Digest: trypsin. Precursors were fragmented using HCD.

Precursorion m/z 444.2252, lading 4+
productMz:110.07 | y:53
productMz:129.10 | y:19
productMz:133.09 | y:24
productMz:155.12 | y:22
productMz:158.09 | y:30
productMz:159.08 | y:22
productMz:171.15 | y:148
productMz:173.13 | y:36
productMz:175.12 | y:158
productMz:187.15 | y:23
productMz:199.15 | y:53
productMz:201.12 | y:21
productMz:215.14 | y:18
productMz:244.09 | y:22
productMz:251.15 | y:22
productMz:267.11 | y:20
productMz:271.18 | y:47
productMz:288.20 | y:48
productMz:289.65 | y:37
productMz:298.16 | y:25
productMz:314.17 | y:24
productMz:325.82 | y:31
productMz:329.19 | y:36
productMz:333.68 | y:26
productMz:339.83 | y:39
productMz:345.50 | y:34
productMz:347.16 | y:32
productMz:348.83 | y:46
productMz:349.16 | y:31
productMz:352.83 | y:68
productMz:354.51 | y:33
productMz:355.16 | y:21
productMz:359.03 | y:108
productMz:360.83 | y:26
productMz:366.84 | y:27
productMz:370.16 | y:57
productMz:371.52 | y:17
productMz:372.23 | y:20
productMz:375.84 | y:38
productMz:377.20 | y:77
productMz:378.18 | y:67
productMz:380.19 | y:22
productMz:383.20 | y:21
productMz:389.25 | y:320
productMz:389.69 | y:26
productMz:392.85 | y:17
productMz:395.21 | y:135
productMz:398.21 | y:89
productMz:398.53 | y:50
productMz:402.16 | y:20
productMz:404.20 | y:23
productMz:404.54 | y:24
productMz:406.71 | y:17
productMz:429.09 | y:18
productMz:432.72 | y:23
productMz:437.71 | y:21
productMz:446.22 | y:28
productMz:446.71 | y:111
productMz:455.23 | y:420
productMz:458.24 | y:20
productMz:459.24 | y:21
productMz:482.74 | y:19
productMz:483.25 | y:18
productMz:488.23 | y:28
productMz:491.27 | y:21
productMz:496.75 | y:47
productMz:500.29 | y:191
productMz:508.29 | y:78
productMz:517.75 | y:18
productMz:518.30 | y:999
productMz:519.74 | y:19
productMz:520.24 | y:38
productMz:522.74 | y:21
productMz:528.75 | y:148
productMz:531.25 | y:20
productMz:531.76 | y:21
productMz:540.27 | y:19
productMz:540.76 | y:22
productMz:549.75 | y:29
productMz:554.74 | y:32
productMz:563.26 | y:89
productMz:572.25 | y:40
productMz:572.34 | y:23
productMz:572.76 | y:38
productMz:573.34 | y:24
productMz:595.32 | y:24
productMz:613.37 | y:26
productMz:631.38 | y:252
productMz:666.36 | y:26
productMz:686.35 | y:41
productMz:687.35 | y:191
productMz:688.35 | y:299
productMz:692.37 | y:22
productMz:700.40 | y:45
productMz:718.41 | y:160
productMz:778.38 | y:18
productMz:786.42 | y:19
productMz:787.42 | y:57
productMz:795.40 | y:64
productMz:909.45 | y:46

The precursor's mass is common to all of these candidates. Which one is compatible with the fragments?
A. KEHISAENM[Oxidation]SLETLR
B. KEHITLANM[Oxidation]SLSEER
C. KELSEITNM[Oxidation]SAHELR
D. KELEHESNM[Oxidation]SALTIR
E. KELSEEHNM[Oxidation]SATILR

Final answer: A, KEHISAENM[Oxidation]SLETLR.

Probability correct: 99%
Peak assignments: y(4) (518.30), b(8)^2+ (455.23), y(3) (389.25), y(5) (631.38), y(4)-H2O (500.29), y(6) (718.41), y(1) (175.12), b(9)^2+ (528.75), b(3) (395.21), b(8)-NH3^2+ (446.71), b(10)-H2O^2+ (563.26), b(7)^2+ (398.21), b(4) (508.29), b(3)-H2O (377.20), b(9)^3+ (352.83), b(3)-NH3 (378.18), b(7) (795.40), imm(H) (110.07), y(2) (288.20), y(2)-NH3 (271.18), b(8) (909.45), y(6)-H2O (700.40), b(5)-NH3^2+ (289.65), IS-CO internal (173.13), y(1)-NH3 (158.09), b(8)-H2O^2+ (446.22), b(6) (666.36), b(7)-NH3^2+ (389.69), y(5)-H2O (613.37), b(6)^2+ (333.68), b(5)^2+ (298.16), b(5) (595.32), TL-CO internal (187.15), HI internal (251.15), EHI internal (380.19), SA internal (159.08), EN internal (244.09), IS internal (201.12), b(4)-NH3 (491.27), EH internal (267.11), SAEN internal (402.16), y(3)-NH3 (372.23), b(9)-H2O^2+ (519.74), TL internal (215.14), b(7)-NH3 (778.38)